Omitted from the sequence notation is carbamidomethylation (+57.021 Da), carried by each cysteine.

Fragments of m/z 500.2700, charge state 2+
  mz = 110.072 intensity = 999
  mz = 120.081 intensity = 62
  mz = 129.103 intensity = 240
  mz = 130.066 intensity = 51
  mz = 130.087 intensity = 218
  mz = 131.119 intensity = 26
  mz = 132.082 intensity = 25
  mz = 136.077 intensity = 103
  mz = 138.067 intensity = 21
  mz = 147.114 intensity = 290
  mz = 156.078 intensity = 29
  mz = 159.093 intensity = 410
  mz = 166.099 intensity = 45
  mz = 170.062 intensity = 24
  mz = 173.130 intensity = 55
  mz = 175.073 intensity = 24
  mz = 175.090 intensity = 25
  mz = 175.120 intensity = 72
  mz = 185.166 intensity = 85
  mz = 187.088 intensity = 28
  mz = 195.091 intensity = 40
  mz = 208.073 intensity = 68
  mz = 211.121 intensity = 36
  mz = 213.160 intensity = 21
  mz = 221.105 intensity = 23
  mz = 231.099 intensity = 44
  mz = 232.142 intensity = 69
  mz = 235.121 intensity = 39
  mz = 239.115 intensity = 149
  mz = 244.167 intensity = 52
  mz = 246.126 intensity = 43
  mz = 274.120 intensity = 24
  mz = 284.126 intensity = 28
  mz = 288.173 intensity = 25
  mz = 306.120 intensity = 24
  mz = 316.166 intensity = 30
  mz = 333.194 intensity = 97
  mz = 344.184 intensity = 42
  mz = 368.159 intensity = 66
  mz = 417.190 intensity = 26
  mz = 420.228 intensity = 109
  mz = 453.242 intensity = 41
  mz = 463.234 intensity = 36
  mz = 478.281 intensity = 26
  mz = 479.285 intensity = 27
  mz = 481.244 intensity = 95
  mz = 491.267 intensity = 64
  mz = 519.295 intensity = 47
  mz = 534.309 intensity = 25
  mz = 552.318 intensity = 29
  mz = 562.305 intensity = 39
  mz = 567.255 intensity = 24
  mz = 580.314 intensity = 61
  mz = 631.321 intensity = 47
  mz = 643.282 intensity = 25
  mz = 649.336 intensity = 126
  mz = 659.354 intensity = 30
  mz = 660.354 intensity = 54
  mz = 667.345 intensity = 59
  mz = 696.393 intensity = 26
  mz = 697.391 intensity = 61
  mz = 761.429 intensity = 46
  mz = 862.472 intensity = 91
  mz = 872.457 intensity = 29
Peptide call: HTELVSWK (very high, 99%)
Modifications: none; Formula: C46H70N12O13; Intensity explained: 72%; Bonds covered: 7 of 7; Order taken from the database: none
Assignments:
imm. H	110.072
y_1-H2O	129.103
y_1-NH3	130.087
y_1	147.114
imm. W	159.093
internal-LV-CO	185.166
a_2	211.121
internal-LV	213.160
b_2-H2O	221.105
internal-TE	231.099
b_2	239.115
internal-SW-CO	246.126
internal-SW	274.120
y_2-NH3	316.166
y_2	333.194
internal-TEL	344.184
b_3	368.159
y_3	420.228
b_4-H2O	463.234
b_4	481.244
parent-H2O^2	491.267
y_4	519.295
a_5	552.318
b_5-H2O	562.305
b_5	580.314
b_6-H2O	649.336
b_6	667.345
y_6	761.429
y_7	862.472

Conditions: Material from Bombyx mori was analysed. Experimental condition: material: whole animal; time: egg, freshly laid (white); stage: egg. Digested with trypsin. Fragment spectra were generated by HCD and measured on Orbitrap Exploris 480.